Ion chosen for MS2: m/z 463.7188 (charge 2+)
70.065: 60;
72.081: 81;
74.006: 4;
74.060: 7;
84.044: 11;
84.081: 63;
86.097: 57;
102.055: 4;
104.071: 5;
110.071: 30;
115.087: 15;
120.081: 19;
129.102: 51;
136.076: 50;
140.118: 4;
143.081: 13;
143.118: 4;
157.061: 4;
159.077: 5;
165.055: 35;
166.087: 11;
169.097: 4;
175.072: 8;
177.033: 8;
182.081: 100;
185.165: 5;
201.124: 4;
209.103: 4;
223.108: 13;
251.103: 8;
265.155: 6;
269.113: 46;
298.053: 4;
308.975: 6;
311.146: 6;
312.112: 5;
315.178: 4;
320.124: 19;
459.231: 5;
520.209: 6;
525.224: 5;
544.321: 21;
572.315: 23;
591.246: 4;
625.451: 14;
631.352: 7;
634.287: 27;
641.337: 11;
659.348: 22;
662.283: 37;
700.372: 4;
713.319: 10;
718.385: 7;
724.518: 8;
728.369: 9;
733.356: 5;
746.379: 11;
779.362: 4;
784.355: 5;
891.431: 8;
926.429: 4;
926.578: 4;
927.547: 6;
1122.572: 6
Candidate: AAAHCAHVF (very strong, 99%)
Modified residues: none
Chemical formula: C41H59N13O10S
Mass error: +0.2 ppm
Intensity explained: 25%
Source protein: Glycogen [starch] synthase, muscle (GYS1, P13807)
Position in protein: 247-255
Residues whose order the peaks leave open: H4-A6
Matched peaks: 72.081 Imm-V | 110.071 Imm-H | 115.087 a2 | 120.081 Imm-F | 143.081 b2 | 166.087 y1 | 265.155 y2 | 312.112 AHC internal | 525.224 b6 | 634.287 a7 | 662.283 b7 | 713.319 y6 | 784.355 y7 | 926.429 prec

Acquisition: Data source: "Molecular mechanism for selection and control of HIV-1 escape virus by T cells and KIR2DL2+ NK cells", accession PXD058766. Species listed for the study: Homo sapiens and Human immunodeficiency virus 1. Data were acquired on peptides that had not been treated with a protease. For these measurements the instrument was Q Exactive HF.